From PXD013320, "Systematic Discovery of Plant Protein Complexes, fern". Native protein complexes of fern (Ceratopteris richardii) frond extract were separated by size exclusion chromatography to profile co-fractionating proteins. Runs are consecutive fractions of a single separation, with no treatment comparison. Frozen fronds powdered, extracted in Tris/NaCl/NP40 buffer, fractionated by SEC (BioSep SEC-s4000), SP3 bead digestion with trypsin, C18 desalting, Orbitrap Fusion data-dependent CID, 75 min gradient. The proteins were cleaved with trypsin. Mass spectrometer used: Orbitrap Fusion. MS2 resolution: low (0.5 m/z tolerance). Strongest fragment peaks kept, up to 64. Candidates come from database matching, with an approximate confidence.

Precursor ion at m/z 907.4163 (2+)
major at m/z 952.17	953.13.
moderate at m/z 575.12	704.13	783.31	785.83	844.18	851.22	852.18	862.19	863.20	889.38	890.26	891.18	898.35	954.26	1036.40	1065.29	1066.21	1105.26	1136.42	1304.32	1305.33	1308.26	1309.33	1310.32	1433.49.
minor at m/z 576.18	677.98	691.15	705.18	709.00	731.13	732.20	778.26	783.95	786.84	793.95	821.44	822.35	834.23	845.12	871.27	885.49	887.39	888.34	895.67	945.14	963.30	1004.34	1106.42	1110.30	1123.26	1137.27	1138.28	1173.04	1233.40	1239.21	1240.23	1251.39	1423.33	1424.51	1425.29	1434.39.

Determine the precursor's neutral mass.
Evaluating 2 × (m/z − 1.00728) gives 1812.818 Da.

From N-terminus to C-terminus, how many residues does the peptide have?
16 residues.

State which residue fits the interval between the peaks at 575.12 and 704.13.
The residue mass of glutamate (E) is 129.04, which matches the gap of 129.01.

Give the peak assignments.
{"575.12": "y5", "704.13": "y6", "851.22": "y7", "952.17": "y8", "1065.29": "y9", "1136.42": "y10", "1251.39": "y11", "1308.26": "y12", "783.31": "y14^2", "677.98": "b6", "862.19": "b8", "963.30": "b9", "1110.30": "b10", "1233.40": "y11-H2O", "731.13": "b7-H2O", "844.18": "b8-H2O", "898.35": "prec-H2O^2", "576.18": "y5 13C", "705.18": "y6 13C", "845.12": "b8-H2O 13C", "852.18": "y7 13C", "953.13": "y8 13C", "1066.21": "y9 13C", "1137.27": "y10 13C"}

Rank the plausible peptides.
  FTEQGDALTFEGEVDR, 0.99